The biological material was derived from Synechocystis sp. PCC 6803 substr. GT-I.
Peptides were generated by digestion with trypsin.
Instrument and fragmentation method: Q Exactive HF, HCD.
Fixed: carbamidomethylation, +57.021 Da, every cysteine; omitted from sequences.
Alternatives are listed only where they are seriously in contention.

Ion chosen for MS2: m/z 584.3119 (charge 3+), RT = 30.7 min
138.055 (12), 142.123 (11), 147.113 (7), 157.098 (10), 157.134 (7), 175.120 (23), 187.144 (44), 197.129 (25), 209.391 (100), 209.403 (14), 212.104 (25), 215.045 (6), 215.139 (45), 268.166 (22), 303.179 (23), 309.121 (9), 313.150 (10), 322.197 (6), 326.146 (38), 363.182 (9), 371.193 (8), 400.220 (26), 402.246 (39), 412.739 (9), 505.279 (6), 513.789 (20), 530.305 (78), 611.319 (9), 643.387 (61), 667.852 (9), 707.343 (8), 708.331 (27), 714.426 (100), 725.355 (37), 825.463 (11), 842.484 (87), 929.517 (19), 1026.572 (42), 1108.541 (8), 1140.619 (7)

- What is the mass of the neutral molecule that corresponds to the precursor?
  1749.914 Da = 3 × (m/z − 1.00728).

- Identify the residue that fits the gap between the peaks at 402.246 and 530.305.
  Taking the difference yields 128.059, in agreement with glutamine (Q), residue mass 128.059.

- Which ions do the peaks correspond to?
  175.120,y1 +R
303.179,y2 +Q
402.246,y3 +V
530.305,y4 +Q
643.387,y5 +I
322.197,y5^2
714.426,y6 +A
842.484,y7 +Q
929.517,y8 +S
1026.572,y9 +P
513.789,y9^2
1140.619,y10 +N
215.139,b2 +IT
400.220,b4 +AN
611.319,b6 +PN
725.355,b7 +N
1108.541,b11
825.463,y7-NH3
505.279,y9-NH3^2
667.852,y12-NH3^2
197.129,b2-H2O
268.166,b3-H2O
707.343,b7-H2O
708.331,b7-NH3
187.144,a2
212.104,int(NP)
313.150,int(PSQ)
326.146,int(NPN)

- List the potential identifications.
  ITANPNNPSQAIQVQR, 0.99

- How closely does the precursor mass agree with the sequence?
  Using the theoretical m/z of 584.3113, one obtains an error of +1.0 ppm.

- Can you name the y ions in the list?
  y1, y2, y3, y4, y5, y6, y7, y8, y9 and y10.

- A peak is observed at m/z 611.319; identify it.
  m/z 611.319 = b6; the first 6 residues (ITANPN), charge 1+.

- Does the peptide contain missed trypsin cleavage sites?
  None were missed.